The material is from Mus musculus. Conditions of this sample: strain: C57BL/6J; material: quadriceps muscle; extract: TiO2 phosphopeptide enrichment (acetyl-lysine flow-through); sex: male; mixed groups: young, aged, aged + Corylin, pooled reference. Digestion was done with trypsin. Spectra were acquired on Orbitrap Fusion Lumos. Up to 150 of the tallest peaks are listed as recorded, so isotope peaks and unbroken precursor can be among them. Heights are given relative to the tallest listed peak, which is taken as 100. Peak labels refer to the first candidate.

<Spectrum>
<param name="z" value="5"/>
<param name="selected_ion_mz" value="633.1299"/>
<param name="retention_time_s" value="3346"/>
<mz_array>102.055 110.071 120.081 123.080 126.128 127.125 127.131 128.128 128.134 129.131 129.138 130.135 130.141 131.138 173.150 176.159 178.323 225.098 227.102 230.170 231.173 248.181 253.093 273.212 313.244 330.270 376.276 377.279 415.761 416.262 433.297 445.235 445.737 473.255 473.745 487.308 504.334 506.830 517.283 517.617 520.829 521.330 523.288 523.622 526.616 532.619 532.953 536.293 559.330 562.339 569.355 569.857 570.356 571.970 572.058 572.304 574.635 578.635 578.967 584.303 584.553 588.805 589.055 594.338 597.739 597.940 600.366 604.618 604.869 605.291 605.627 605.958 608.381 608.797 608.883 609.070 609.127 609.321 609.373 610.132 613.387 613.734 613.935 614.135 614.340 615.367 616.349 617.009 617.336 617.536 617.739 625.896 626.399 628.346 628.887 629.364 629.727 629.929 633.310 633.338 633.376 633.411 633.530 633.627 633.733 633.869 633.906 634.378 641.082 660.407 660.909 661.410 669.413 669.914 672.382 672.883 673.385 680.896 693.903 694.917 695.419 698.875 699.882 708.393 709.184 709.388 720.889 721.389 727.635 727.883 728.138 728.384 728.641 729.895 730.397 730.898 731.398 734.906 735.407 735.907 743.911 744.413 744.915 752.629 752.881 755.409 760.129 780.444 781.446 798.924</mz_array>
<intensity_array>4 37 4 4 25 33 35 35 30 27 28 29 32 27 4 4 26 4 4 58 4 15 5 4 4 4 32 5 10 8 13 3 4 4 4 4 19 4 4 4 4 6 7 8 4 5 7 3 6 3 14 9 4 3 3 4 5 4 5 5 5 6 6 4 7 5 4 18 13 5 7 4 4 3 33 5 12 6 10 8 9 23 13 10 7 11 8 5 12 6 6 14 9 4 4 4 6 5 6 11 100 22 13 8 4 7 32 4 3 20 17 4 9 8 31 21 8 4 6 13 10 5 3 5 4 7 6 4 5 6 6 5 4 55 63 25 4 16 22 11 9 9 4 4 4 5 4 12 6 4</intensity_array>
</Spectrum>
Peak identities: 376.276: y1, 433.297: y2, 504.334: y3, 780.444: y5, 569.355: y6^2, 625.896: y7^2, 473.255: b2, 415.761: b3^2, 520.829: b5^2, 672.382: b8^2, 729.895: b9^2, 532.619: b10^3, 487.308: y3-NH3, 615.367: y4-H2O, 616.349: y4-NH3, 660.407: y8-H3PO4^2, 734.906: y9-H3PO4^2, 720.889: b9-H2O^2, 629.727: parent-NH3^5, 634.378: int(K(tmt)FE), 102.055: immonium E, 110.071: immonium H, 120.081: immonium F, 230.170: tag ion, 126.128: tag reporter, 127.125: tag reporter, 127.131: tag reporter, 128.128: tag reporter, 128.134: tag reporter, 129.131: tag reporter, 129.138: tag reporter, 130.135: tag reporter, 130.141: tag reporter, 131.138: tag reporter, 231.173: tag ion 13C, 377.279: y1 13C, 416.262: b3^2 13C, 532.953: b10^3 13C, 569.857: y6^2 13C, 570.356: y6^2 13C2, 626.399: y7^2 13C, 629.929: parent-NH3^5 13C, 660.909: y8-H3PO4^2 13C, 661.410: y8-H3PO4^2 13C2, 672.883: b8^2 13C, 673.385: b8^2 13C2, 721.389: b9-H2O^2 13C, 730.397: b9^2 13C, 730.898: b9^2 13C2, 731.398: b9^2 13C3, 735.407: y9-H3PO4^2 13C, 735.907: y9-H3PO4^2 13C2, 781.446: y5 13C
Candidates, best first:
  (tmt)-NEK(tmt)PLTSDDHC(mmts)S(ph)LK(tmt)FEAGK(tmt) (75%)
  (tmt)-NEK(tmt)PLTS(ph)DDHC(mmts)SLK(tmt)FEAGK(tmt) (10%)
  (tmt)-NEK(tmt)PLT(ph)SDDHC(mmts)SLK(tmt)FEAGK(tmt) (10%)
Same sequence; the site is what is uncertain.
Protein: Myomesin-1 (Myom1, Q62234) | Location: 1591-1609 | Species: Mus musculus